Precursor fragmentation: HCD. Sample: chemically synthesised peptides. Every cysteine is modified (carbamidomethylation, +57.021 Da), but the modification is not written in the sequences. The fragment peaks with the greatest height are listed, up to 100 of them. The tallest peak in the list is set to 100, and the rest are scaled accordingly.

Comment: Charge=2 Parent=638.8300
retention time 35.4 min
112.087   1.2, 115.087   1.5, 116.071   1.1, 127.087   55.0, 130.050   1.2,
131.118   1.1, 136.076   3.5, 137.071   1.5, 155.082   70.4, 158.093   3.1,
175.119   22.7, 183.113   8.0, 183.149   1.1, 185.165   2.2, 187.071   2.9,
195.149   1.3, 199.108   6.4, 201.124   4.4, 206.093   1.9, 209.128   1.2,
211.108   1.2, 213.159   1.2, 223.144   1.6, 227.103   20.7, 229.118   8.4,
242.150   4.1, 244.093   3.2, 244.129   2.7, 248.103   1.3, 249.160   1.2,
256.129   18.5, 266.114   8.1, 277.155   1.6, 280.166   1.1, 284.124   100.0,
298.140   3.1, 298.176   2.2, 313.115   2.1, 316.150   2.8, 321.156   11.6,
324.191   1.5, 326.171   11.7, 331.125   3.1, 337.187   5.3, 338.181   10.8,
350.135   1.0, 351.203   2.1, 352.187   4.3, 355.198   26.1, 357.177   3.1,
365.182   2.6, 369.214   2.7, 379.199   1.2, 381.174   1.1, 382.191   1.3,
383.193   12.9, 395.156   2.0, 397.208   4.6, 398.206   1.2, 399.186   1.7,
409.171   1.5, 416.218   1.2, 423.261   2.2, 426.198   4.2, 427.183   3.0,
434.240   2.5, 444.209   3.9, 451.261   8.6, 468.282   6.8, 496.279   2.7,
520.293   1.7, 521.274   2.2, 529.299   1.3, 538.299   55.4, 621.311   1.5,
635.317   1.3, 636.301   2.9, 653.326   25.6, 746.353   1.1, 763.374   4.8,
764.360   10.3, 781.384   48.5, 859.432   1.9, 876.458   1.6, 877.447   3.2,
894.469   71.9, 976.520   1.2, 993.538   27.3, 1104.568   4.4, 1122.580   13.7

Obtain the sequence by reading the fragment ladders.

The neutral mass of the precursor (m/z 638.8300, 2+) is 1275.645 Da.

y ladder (C-terminus first), start = water + proton (19.018):
y1 175.119: +156.101 = R
y2 338.181: +163.062 = Y
y4 538.299: +200.118 = a gap, perhaps L/I + S, or T + V
y5 653.326: +115.027 = D
y6 781.384: +128.058 = Q
y7 894.469: +113.085 = L/I
y8 993.538: +99.069 = V
y9 1122.580: +129.042 = E
From: last y ion; to: whole peptide (MH+); difference: 154.07 = a gap, perhaps G + P

From a start of one proton (1.007), the b ions read from the N-terminal end:
b2 155.082: +154.075 = a gap, perhaps G + P
b3 284.124: +129.042 = E
b4 383.193: +99.069 = V
b5 496.279: +113.086 = L/I

From these steps alone: <gap 154.075>EVLQD<gap 200.118>YR. Leu and Ile weigh the same, so both are written L.

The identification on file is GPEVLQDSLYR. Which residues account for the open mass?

- GP: calculated 154.074, observed 154.075
- SL: calculated 200.116, observed 200.118
Its calculated mass is 1275.646 Da, and the precursor gives 1275.645.

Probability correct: 99%
Peak labels: 175.119 is y1, 338.181 is y2, 538.299 is y4, 653.326 is y5, 781.384 is y6, 894.469 is y7, 993.538 is y8, 1122.580 is y9, 155.082 is b2, 284.124 is b3, 383.193 is b4, 496.279 is b5, 158.093 is y1-NH3, 321.156 is y2-NH3, 434.240 is y3-NH3, 520.293 is y4-H2O, 521.274 is y4-NH3, 635.317 is y5-H2O, 636.301 is y5-NH3, 763.374 is y6-H2O, 764.360 is y6-NH3, 382.191 is y6-H2O^2, 876.458 is y7-H2O, 877.447 is y7-NH3, 1104.568 is y9-H2O, 137.071 is b2-H2O, 266.114 is b3-H2O, 365.182 is b4-H2O, 127.087 is a2, 256.129 is a3, 355.198 is a4, 468.282 is a5, 183.113 is int SL-H2O, 185.165 is int VL-CO, 199.108 is int PE-CO, 201.124 is int SL, 211.108 is int EV-H2O, 213.159 is int VL, 227.103 is int PE, 229.118 is int EV, 242.150 is int LQ, 244.093 is int QD, 249.160 is int LY-CO, 277.155 is int LY, 298.140 is int DSL-H2O, 313.115 is int QDS-H2O, 316.150 is int DSL, 326.171 is int PEV, 331.125 is int QDS, 357.177 is int LQD, 444.209 is int LQDS, 112.087 is R-NH3 immonium, 136.076 is Y immonium